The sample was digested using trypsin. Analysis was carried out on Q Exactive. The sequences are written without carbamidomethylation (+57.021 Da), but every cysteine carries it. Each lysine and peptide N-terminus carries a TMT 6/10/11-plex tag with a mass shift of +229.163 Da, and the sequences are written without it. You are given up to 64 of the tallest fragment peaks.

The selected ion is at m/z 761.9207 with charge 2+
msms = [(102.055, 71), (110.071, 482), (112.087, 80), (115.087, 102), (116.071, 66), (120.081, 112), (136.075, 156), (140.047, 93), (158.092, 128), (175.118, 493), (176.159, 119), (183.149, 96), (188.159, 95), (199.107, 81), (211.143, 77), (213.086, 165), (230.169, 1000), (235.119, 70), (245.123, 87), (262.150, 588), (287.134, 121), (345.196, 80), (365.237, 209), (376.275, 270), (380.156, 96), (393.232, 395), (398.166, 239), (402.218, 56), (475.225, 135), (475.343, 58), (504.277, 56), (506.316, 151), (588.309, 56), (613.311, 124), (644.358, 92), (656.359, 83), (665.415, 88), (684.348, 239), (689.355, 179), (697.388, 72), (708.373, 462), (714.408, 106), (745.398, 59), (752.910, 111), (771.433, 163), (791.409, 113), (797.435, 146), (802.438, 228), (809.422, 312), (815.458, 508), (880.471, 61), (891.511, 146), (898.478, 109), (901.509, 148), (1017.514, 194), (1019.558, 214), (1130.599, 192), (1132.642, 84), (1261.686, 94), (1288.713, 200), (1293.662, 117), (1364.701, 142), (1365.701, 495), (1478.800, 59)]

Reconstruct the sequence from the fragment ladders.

The neutral mass is 1521.827 Da for the 2+ precursor at m/z 761.9207.

y series read C-terminus first; origin at water plus a proton (19.018):
y1 175.118: +156.100 = R
y2 262.150: +87.032 = S
y4 504.277: +242.127 = a gap that could be E + L/I
y6 714.408: +210.131 = a gap that could be L/I + P
y7 815.458: +101.050 = T
y9 1017.514: +202.056 = a gap that could be D + S
y10 1130.599: +113.085 = L/I
Intact peptide (MH+) less the final y ion: 392.24 = Y with the terminal +229.16

The b ladder begins at 1.007 (a proton) and is read from the N-terminus:
b1 393.232: +392.225 = Y with the terminal +229.16
b2 506.316: +113.084 = L/I
b4 708.373: +202.057 = a gap that could be D + S
b5 809.422: +101.049 = T
b7 1019.558: +210.136 = a gap that could be L/I + P
b8 1132.642: +113.084 = L/I
b9 1261.686: +129.044 = E
From the final b ion to the whole peptide (MH+ minus water): 243.14 = a gap that could be R + S

So far the sequence reads YL[gap 202.057]T[gap 210.136]LESR, with masses in place of the unread parts. Read L as L or I.

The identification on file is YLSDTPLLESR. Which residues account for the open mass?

SD weighs 202.059, for the gap of 202.057.
PL weighs 210.137, for the gap of 210.136.
Whole peptide: calculated 1521.824 Da, measured 1521.827.

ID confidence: 99%
Peak identities: 175.118 is y1; 262.150 is y2; 504.277 is y4; 714.408 is y6; 815.458 is y7; 1017.514 is y9; 1130.599 is y10; 393.232 is b1; 506.316 is b2; 708.373 is b4; 809.422 is b5; 1019.558 is b7; 1132.642 is b8; 1261.686 is b9; 158.092 is y1-17; 245.123 is y2-17; 697.388 is y6-17; 791.409 is b5-18; 365.237 is a1; 752.910 is precursor-18^2; 183.149 is PL-28 internal; 199.107 is TP internal; 211.143 is PL internal; 102.055 is imm. E; 112.087 is imm. R-17; 136.075 is imm. Y; 230.169 is intact tag